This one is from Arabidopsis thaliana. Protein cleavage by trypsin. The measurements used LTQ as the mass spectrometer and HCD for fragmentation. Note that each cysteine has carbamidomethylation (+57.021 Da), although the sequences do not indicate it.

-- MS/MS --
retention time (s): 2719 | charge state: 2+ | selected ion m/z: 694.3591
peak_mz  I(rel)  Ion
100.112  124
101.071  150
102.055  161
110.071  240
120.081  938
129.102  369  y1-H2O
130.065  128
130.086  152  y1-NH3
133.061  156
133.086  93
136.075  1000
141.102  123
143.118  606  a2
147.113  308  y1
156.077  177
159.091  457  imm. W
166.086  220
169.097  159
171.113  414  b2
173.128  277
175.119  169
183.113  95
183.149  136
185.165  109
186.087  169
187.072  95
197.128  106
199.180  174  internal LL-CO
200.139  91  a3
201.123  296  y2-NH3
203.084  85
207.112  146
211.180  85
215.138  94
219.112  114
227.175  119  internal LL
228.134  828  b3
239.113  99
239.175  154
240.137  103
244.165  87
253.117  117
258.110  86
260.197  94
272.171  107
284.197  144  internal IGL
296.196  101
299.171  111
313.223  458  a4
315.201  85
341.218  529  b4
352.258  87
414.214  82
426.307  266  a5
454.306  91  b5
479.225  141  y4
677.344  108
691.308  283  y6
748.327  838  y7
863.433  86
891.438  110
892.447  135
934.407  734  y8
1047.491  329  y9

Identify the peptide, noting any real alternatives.
GIGLLWGPDCTAK
Match confidence: firm, 99%

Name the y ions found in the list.
y1, y4, y6, y7, y8 and y9.